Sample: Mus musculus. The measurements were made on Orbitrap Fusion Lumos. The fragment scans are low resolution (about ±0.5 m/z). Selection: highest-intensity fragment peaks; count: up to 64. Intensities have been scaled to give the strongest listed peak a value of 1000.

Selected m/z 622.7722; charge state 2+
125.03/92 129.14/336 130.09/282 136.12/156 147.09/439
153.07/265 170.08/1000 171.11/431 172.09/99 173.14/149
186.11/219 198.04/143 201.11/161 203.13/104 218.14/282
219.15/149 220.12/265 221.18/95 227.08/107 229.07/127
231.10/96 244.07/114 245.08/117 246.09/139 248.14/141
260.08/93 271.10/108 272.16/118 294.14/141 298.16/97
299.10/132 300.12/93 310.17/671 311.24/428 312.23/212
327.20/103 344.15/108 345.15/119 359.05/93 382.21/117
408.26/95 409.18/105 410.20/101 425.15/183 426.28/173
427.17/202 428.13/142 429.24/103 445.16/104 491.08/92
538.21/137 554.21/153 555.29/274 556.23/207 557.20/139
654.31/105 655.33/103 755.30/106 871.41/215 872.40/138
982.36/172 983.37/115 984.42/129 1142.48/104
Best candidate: LGAGFDQS[+79.9663]GGGAK
Confidence: firm
Alternative assignments: n/a
Molecular formula: C49H78N15O21P
Intensity explained: 16%
Precursor neutral mass: 1243.530 Da
Annotated peaks: 147.09 is y1, 218.14 is y2, 299.10 is b4, 129.14 is y1-H2O, 201.11 is y2-NH3, 153.07 is b2-H2O, 271.10 is a4, 538.21 is y6-H2O or y11++